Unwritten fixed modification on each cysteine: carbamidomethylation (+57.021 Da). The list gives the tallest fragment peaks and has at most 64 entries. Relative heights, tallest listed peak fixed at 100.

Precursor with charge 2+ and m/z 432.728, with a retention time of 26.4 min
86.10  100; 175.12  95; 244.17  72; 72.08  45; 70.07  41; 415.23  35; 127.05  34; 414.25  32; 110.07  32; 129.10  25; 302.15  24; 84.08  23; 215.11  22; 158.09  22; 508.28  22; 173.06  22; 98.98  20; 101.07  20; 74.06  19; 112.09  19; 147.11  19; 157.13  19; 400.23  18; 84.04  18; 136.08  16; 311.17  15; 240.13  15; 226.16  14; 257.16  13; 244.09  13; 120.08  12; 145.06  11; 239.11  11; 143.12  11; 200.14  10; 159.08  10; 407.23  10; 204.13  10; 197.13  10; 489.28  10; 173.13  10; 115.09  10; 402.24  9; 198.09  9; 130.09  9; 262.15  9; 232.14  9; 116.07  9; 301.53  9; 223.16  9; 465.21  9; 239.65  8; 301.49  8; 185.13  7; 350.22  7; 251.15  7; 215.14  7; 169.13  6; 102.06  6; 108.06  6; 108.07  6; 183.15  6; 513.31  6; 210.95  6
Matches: {"GDAITYPK": "99%"}
Modified residues: none
Chemical formula: C39H61N9O13
Monoisotopic mass: 863.4389 Da
Backbone bonds with an ion: 6 of 7
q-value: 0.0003
Protein: ABC transporter substrate-binding protein (OGH68_25845, A0ABY6IC16)
Protein positions: 215-222
Species: Streptomyces peucetius
Neutral mass: 863.441 Da
Annotation:
147.11,y1
244.17,y2
407.23,y3
508.28,y4
173.06,b2
244.09,b3
129.10,y1-H2O
130.09,y1-NH3
226.16,y2-H2O
145.06,a2
70.07,imm. P
74.06,imm. T
84.08,imm. K-NH3
86.10,imm. L/I
136.08,imm. Y

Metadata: Source species: Streptomyces peucetius subsp. caesius. Biomass lysed in SDS buffer, chloroform-methanol precipitation, RapiGest, DTT/iodoacetamide, trypsin digestion, StageTip C18 desalting; nanoLC (HSS T3 C18) on Q Exactive HF, positive DDA, MaxQuant LFQ. Enzymatic digestion was performed using trypsin. The fragmentation method was HCD, and the measurements were made on Q Exactive HF.